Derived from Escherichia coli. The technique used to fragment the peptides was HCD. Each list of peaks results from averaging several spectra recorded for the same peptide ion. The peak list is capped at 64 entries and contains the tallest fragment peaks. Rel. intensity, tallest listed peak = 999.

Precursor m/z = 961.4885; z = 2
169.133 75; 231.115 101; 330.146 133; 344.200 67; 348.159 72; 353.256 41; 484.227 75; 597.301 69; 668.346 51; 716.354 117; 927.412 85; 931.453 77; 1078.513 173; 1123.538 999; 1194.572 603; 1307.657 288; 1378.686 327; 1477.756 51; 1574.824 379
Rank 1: LSM(ox)PVALAPVGLC(cam)GMYAR
Confidence in the match: high
PTMs: oxidation on M3 and carbamidomethylation on C13 | Elemental formula: C84H140N22O23S3 | Theoretical neutral mass: 1920.9624 Da | Cleavages seen: 7 of 17 | Protein's organism: Escherichia coli | Order taken from the database: L1-M3, P9-V10, G11-R18
What each peak is:
b3-H2O 330.146
b3 348.159
y8 927.412
y10 1123.538
y11 1194.572
y12 1307.657
y13 1378.686
y14 1477.756
y15 1574.824